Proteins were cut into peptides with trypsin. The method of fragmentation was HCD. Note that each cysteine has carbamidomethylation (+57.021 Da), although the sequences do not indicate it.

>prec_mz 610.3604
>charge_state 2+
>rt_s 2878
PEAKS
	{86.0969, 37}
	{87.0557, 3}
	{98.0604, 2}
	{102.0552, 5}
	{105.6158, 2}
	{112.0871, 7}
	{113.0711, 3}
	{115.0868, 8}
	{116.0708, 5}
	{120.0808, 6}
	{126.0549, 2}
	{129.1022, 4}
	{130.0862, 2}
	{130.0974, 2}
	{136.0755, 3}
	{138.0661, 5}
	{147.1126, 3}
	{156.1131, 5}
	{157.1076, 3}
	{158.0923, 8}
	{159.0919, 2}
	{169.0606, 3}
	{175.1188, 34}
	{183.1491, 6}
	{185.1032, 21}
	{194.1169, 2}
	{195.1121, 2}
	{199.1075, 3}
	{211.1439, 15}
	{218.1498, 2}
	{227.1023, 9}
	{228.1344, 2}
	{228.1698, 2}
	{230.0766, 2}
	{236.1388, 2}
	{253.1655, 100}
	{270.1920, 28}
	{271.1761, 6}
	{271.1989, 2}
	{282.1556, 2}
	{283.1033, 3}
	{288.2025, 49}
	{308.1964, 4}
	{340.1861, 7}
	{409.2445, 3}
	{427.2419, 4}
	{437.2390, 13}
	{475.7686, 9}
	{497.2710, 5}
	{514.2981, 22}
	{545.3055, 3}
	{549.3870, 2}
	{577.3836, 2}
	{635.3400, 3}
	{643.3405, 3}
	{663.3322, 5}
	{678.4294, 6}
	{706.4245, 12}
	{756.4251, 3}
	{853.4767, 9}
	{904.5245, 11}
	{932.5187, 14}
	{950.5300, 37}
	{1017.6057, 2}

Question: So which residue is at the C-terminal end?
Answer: Arginine (R).

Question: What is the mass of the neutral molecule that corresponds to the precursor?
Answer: It is 1218.706 Da, since (m/z − 1.00728) × 2 gives that value.

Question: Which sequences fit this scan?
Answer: IRPPLEPEIR
Probability: 99%

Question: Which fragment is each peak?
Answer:
86.0969,imm. L/I
102.0552,imm. E
112.0871,imm. R-NH3
157.1076,y1-H2O
158.0923,y1-NH3
175.1188,y1
183.1491,int. PL-CO
195.1121,int. PP
199.1075,int. EP-CO
211.1439,int. PL
227.1023,int. EP
253.1655,b2-NH3
270.1920,b2
271.1761,y2-NH3
288.2025,y2
308.1964,int. PPL
340.1861,int. PLE
427.2419,y7²⁺
437.2390,int. PPLE
475.7686,y8²⁺
497.2710,y4-NH3
514.2981,y4
545.3055,y9-NH3²⁺
549.3870,a5
577.3836,b5
643.3405,y5
663.3322,int. PPLEPE
678.4294,a6
706.4245,b6
756.4251,y6
853.4767,y7
904.5245,a8
932.5187,b8
950.5300,y8

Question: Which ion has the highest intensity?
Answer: The signal at m/z 253.1655 is annotated b2-NH3: the first 2 residues (IR), charge 1+ after loss of ammonia.

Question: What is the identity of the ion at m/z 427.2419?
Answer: The signal at m/z 427.2419 corresponds to y7²⁺, namely the last 7 residues (PLEPEIR), charge 2+.

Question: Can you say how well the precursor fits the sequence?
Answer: m/z calculated: 610.3615. Resulting error: -1.8 ppm.